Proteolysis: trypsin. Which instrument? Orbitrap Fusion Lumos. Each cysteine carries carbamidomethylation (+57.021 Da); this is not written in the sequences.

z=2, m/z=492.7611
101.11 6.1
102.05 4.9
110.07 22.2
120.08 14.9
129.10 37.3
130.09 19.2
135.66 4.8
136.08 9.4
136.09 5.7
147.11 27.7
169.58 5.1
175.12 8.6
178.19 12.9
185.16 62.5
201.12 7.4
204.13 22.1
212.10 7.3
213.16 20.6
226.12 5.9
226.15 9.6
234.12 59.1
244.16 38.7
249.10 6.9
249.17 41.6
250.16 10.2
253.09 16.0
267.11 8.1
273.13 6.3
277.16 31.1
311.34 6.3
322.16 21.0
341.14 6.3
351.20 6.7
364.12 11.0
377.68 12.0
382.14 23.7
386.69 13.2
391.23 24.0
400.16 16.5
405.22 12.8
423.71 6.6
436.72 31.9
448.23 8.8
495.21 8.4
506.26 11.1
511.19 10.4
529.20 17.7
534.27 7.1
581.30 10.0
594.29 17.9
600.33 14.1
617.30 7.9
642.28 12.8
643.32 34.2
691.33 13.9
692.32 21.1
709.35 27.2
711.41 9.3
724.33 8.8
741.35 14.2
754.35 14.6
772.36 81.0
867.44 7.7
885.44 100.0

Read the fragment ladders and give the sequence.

Precursor m/z 492.7611 at 2+ works out to 983.508 Da neutral mass.

y ladder, starting at 19.018 for water plus a proton, read from the C-terminus:
y1 147.11: +128.09 = K
y2 244.16: +97.05 = P
y3 391.23: +147.07 = F
y4 506.26: +115.03 = D
y5 643.32: +137.06 = H
y6 772.36: +129.04 = E
y7 885.44: +113.08 = L/I
MH+ exceeds the last y ion by 99.07, corresponding to V

The b-ion series, read from the N-terminus, with a start of 1.007 (one proton):
b2 213.16: +212.15 = a gap that could be L/I + V
b? 594.29: +381.13 = a stretch of undetermined residues
b? 741.35: +147.06 = F
Gap between the last b ion and the whole peptide (MH+, less water): 225.15 = a gap that could be K + P

matched_peptide = VLEHDFPK; calculated_mass = 983.508 Da. Caveat: nothing in these steps tells L from I.

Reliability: 0.99
Labelled peaks: imm(K) = 101.11, imm(E) = 102.05, imm(H) = 110.07, imm(F) = 120.08, y1-H2O = 129.10, y1-NH3 = 130.09, y1 = 147.11, a2 = 185.16, b2 = 213.16, y2-H2O = 226.15, y2 = 244.16, internal HD = 253.09, internal EH = 267.11, y5^2+ = 322.16, internal EHD-H2O = 364.12, y6-H2O^2+ = 377.68, internal EHD = 382.14, y6^2+ = 386.69, y3 = 391.23, internal HDF = 400.16, y4 = 506.26, internal EHDF = 529.20, b5 = 594.29, y5 = 643.32, b6 = 741.35, y6-H2O = 754.35, y6 = 772.36, y7-H2O = 867.44, y7 = 885.44